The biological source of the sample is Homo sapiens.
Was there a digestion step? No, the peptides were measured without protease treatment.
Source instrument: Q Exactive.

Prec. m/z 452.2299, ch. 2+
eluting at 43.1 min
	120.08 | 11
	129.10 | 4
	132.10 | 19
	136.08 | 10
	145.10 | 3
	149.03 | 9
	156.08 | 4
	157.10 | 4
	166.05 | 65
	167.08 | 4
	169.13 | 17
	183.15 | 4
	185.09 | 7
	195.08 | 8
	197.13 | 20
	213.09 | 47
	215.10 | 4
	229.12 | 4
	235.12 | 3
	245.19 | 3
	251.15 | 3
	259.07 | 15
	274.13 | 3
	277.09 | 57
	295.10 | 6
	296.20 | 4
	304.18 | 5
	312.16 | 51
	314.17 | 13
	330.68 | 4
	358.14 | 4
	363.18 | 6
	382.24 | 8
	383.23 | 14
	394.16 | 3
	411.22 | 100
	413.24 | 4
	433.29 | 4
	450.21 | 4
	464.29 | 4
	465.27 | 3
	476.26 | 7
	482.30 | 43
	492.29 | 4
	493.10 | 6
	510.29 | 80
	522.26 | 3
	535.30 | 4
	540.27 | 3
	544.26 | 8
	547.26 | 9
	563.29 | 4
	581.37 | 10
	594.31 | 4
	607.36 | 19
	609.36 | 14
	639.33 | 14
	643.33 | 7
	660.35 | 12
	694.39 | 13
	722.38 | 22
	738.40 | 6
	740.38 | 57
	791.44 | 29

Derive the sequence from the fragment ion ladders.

For precursor m/z 452.2299 and charge 2+: neutral mass 902.445 Da.

The y ions, taken from the C-terminus, build up from water plus a proton (19.018):
y1 166.05: +147.03 = M(+15.99)
y2 295.10: +129.05 = E
y3 394.16: +99.06 = V
MH+ exceeds the last y ion by 509.29, corresponding to a stretch of undetermined residues

With a proton (1.007) as the starting point, the b ladder from the N-terminus reads:
b2 197.13: +196.12 = a gap (could be P + V, in either order)
b3 296.20: +99.07 = V
b4 411.22: +115.02 = D
b5 510.29: +99.07 = V
b6 609.36: +99.07 = V
b7 738.40: +129.04 = E
Last b -> MH+ - H2O (whole peptide): 147.04 = M(+15.99)

Sequence with mass gaps: <gap 196.12>VDVVEM[Oxidation].

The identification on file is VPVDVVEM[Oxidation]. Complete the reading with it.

VP accounts for the 196.12 gap (calc. 196.121).
The peptide's calculated mass is 902.442 Da.

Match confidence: 99%
Fragment annotation: 166.05 y1, 169.13 a2, 197.13 b2, 277.09 y2-H2O, 295.10 y2, 296.20 b3, 312.16 PVD internal, 314.17 VDV internal, 383.23 a4, 394.16 y3, 411.22 b4, 413.24 VDVV internal, 482.30 a5, 492.29 b5-H2O, 510.29 b5, 544.26 y5-CH4SO, 581.37 a6, 609.36 b6, 639.33 PVDVVE internal, 643.33 y6-CH4SO, 738.40 b7, 740.38 y7-CH4SO